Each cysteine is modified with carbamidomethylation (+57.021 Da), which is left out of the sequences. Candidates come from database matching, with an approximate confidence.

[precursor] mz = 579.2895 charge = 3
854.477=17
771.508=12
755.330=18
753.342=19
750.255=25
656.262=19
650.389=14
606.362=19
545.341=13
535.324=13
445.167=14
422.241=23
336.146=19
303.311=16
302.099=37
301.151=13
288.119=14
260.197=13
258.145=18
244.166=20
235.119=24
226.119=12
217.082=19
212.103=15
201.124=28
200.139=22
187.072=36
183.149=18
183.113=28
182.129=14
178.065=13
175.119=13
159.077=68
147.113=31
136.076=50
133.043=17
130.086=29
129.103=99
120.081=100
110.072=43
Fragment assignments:
ion	m/z
y1 +K	147.113
y3 +FQ	422.241
y4 +L	535.324
y5 +A	606.362
b2 +DA	187.072
b3 +D	302.099
y1-H2O	129.103
y1-NH3	130.086
y2-NH3	258.145
b8-H2O	755.330
a2	159.077
TDA internal	288.119
AQT internal	301.151
immonium F	120.081
Shortlist:
- DADLTDAAQTQALFQK (90%)
Mods: none; Formula: C74H118N20O28; Calculated mass: 1734.8424 Da; Matched intensity: 50%; Source protein: GDP-L-fucose synthase (Gfus, P23591); Residues: 45-60; Taxon: Mus musculus

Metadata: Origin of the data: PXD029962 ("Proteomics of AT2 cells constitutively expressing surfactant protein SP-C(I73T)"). Material from Mus musculus was analysed. Recorded for this sample: strain: C57BL/6J; material: isolated lung alveolar type 2 cells; genotype: wild type (WT/CreERT). Digestion: trypsin. The instrument in this experiment was Q Exactive HF; ions were fragmented by HCD.